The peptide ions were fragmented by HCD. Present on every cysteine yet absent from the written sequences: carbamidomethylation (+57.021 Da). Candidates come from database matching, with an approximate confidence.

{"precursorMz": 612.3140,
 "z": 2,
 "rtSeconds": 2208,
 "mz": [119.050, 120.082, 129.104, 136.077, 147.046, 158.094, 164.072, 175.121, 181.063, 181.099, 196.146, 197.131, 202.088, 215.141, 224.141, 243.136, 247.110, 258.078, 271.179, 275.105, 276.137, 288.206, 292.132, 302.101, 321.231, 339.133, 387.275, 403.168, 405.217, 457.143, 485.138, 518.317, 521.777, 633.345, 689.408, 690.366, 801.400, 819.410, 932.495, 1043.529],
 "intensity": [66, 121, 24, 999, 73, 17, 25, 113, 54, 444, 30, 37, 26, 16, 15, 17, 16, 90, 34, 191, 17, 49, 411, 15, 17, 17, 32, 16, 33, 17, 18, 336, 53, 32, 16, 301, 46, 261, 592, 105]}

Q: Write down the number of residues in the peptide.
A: 10 residues in total.

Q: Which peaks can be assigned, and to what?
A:
| m/z | ion |
|---|---|
| 136.077 | Imm-Y |
| 158.094 | y1-NH3 |
| 175.121 | y1 |
| 215.141 | internal LE-CO |
| 243.136 | internal LE |
| 271.179 | y2-NH3 |
| 275.105 | b2-NH3 |
| 288.206 | y2 |
| 292.132 | b2 |
| 302.101 | internal EGD |
| 387.275 | y3 |
| 403.168 | internal GDMV |
| 405.217 | b3 |
| 518.317 | y4 |
| 521.777 | y9-H2O^2 |
| 633.345 | y5 |
| 690.366 | y6 |
| 801.400 | y7-H2O |
| 819.410 | y7 |
| 932.495 | y8 |
| 1043.529 | y9-NH3 |

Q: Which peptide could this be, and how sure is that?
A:
  YQLEGDMVLR, 99%

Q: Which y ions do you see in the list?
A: y1, y2, y3, y4, y5, y6, y7 and y8.

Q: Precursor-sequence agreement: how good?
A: The calculated m/z is 612.3081, so the error is +9.7 ppm.